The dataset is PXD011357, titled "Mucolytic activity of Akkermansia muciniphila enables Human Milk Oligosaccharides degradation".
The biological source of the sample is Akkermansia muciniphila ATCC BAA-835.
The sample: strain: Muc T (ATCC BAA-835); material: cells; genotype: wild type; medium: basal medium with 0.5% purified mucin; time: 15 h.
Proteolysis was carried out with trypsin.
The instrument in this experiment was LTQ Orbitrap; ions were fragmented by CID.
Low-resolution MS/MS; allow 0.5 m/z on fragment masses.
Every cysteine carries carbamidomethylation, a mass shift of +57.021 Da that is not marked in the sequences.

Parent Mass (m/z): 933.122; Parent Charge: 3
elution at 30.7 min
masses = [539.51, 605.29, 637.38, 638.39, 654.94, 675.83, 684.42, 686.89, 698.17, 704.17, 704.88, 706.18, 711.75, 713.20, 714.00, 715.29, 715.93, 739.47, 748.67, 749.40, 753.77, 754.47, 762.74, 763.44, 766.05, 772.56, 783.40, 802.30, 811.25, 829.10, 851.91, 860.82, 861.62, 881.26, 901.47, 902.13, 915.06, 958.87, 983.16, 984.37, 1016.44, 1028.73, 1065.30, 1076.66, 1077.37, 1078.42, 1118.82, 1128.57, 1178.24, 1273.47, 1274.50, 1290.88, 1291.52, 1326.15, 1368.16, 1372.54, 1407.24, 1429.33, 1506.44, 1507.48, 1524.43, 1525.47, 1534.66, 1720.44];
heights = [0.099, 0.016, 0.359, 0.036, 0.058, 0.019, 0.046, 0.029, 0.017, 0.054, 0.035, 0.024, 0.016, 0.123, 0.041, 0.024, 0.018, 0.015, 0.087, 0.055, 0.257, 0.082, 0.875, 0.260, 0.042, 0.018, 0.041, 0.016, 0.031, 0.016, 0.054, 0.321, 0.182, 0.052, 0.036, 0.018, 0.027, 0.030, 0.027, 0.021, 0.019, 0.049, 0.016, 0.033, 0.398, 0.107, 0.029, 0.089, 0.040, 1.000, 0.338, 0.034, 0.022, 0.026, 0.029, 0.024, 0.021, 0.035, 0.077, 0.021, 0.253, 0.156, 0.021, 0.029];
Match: ESPEVTVSM[+15.9949]HSPAGVPVPVDGFSQEAK
Confidence: very strong
Modifications: oxidation on M9
Chemical formula: C121H189N31O43S
Monoisotopic mass: 2796.3276 Da
Share of listed intensity explained: 73%
Bonds covered: 8 of 26
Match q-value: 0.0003
From protein: Aconitate hydratase (Amuc_0904, B2UQK1)
Organism: Akkermansia muciniphila
Measured neutral mass: 2796.344 Da
Order not shown by the fragments: E1-E4, T6-A13, P16-V17, P18-V19, G21-K27
Marked peaks:
1273.47 → y12+
762.74 → b15++
1077.37 → y10+
637.38 → y12++
1274.50 → y12+ isotope
860.82 → b17++
753.77 → b15-H2O++
1524.43 → b15+
1525.47 → b15+ isotope
713.20 → b14++
1078.42 → y10+ isotope
539.51 → y10++
1128.57 → y22++
851.91 → b17-H2O++
704.17 → b14-H2O++
881.26 → y8+
766.05 → y7+
1178.24 → y23++
958.87 → b19++
686.89 → y13++
715.29 → y14++
1372.54 → y13+